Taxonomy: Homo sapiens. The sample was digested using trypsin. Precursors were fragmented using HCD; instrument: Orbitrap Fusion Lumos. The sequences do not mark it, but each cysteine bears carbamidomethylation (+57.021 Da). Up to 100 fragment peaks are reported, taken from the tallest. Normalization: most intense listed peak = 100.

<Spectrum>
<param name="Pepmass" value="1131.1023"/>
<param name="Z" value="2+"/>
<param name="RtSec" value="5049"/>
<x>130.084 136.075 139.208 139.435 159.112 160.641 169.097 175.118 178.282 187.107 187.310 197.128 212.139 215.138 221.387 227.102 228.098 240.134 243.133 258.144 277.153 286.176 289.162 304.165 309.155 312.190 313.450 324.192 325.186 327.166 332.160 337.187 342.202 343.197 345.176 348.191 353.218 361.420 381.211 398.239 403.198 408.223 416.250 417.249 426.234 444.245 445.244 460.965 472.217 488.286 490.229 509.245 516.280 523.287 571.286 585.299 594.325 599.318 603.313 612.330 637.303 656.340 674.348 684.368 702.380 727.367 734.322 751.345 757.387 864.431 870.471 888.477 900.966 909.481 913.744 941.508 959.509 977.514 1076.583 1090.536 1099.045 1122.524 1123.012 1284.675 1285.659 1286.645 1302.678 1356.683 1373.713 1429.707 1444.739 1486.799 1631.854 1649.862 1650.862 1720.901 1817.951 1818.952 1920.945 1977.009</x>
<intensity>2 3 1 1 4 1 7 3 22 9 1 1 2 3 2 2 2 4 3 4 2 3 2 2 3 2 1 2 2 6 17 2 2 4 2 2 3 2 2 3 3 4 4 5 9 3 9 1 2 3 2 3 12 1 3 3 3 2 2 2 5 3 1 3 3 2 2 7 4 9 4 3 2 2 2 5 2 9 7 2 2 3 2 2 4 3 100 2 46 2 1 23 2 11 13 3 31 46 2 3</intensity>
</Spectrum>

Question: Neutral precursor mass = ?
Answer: It is 2260.190 Da, since (m/z − 1.00728) × 2 gives that value.

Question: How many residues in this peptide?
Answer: It contains 21 residues.

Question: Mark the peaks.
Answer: 175.12 = y1, 289.16 = y2, 509.25 = y4, 637.30 = y5, 751.35 = y6, 864.43 = y7, 977.51 = y8, 1076.58 = y9, 603.31 = y10++, 1302.68 = y11, 1373.71 = y12, 1486.80 = y13, 1649.86 = y14, 1720.90 = y15, 1817.95 = y16, 909.48 = y16++, 187.11 = b2, 286.18 = b3, 343.20 = b4, 444.25 = b5, 612.33 = b7, 888.48 = b9, 959.51 = b10, 1284.68 = b13, 734.32 = y6-NH3, 1285.66 = y11-NH3, 1356.68 = y12-NH3, 1631.85 = y14-H2O, 900.97 = y16-NH3++, 169.10 = b2-H2O, 325.19 = b4-H2O, 426.23 = b5-H2O, 523.29 = b6-H2O, 594.33 = b7-H2O, 757.39 = b8-H2O, 870.47 = b9-H2O, 941.51 = b10-H2O, 159.11 = a2, 416.25 = a5, 227.10 = int PE, 240.13 = int VGT-H2O, 258.14 = int VGT, 277.15 = int YL, 324.19 = int EVL-H2O, 327.17 = int GTPA, 332.16 = int PAY, 342.20 = int EVL, 348.19 = int AYL, 445.24 = int PAYL, 516.28 = int PAYLA, 136.08 = Y immonium, 1650.86 = y14 isotope, 1818.95 = y16 isotope

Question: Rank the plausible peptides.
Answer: SVVGTPAYLAPEVLLNQGYNR - 99%

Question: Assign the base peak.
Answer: The signal at m/z 1302.678 corresponds to y11, namely the last 11 residues (PEVLLNQGYNR), charge 1+.

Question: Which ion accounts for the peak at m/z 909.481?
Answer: The signal at m/z 909.481 corresponds to y16++, namely the last 16 residues (PAYLAPEVLLNQGYNR), charge 2+.

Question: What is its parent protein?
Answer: Serine/threonine-protein kinase D2 (PRKD2, Q9BZL6), residues 710 to 730.

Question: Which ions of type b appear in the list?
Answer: b2, b3, b4, b5, b7, b9, b10 and b13.